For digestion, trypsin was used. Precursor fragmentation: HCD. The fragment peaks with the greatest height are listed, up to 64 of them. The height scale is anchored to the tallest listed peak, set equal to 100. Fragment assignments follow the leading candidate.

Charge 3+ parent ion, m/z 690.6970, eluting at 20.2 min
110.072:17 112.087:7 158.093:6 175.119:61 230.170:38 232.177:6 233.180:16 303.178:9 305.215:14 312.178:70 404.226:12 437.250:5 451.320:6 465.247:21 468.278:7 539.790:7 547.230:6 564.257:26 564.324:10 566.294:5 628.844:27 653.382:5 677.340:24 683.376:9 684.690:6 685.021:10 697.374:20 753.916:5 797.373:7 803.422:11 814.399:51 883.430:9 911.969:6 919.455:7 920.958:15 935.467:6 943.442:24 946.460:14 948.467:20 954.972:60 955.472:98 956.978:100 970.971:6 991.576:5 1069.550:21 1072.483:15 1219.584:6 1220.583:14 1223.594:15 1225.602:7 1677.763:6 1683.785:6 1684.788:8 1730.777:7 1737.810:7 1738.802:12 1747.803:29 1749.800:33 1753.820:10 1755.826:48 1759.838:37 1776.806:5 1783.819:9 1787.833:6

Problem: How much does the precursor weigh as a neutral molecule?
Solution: Applying (m/z − 1.00728) × 3 yields 2069.069 Da.

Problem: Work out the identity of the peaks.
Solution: 110.072 = imm(H), 112.087 = imm(R-17), 158.093 = y1-17, 175.119 = y1, 303.178 = y2, 305.215 = whole tag, 404.226 = y3, 437.250 = a1, 465.247 = b1, 547.230 = y4-17, 564.257 = y4, 564.324 = b4(2+), 566.294 = b2, 628.844 = b5(2+), 677.340 = y5, 684.690 = parent-18(3+), 685.021 = parent-17(3+), 697.374 = b6(2+), 753.916 = b7(2+), 797.373 = y6-17, 803.422 = y10(2+), 814.399 = y6, 943.442 = y7, 1072.483 = y8

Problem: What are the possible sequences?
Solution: (+304.21)-C(+57.02)TK(+304.21)EEHLC(+57.02)TQR - 99%

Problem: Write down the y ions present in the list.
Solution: y1, y2, y3, y4, y5, y6, y7, y8 and y10.

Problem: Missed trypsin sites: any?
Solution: 1 missed: after K3.

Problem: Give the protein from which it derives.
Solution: Isoform 2 of Tropomyosin alpha-3 chain (TPM3, P06753-2, Homo sapiens), residues 226 to 236.